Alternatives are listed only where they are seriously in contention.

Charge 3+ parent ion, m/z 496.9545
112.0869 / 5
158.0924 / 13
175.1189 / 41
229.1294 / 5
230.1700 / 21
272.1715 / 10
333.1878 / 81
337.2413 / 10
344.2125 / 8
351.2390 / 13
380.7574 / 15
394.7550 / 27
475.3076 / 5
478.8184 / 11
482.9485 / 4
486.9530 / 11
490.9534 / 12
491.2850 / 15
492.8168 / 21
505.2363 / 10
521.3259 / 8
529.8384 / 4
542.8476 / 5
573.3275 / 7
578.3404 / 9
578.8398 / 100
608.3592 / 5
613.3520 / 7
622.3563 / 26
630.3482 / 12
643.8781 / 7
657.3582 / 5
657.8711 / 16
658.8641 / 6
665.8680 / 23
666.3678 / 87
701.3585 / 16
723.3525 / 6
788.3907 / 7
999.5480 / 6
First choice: [TMT6plex]-NK[TMT6plex]SPVGDSAR - very strong, 99%
Intensity explained: 66%
Bond coverage: 8 of 9
Observed mass: 1487.842 Da
Residues whose order the peaks leave open: P4-V5
Fragment matches: y1 = 175.1189; y3 = 333.1878; y5 = 505.2363; y7 = 701.3585; y8 = 788.3907; y9^2 = 573.3275; b1 = 344.2125; b2^2 = 351.2390; b3^2 = 394.7550; b5^2 = 492.8168; b6^2 = 521.3259; b7^2 = 578.8398; b8^2 = 622.3563; b9^2 = 657.8711; y1-17 = 158.0924; y2-17 = 229.1294; b8-18^2 = 613.3520; precursor-18^3 = 490.9534; precursor-17^3 = 491.2850; imm(R-17) = 112.0869; intact tag = 230.1700

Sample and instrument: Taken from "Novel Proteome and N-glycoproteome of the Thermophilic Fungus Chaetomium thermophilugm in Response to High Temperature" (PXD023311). Organism: Thermochaetoides thermophila. Sample details: strain: CGMCC 3.17990; material: mycelium; medium: CCM medium; time: 3 days growth; temperature: 30, 50 and 55 °C mixed in one TMT set; fraction: 10. The enzyme used for digestion was trypsin. Instrument = Q Exactive Plus; fragmentation = HCD.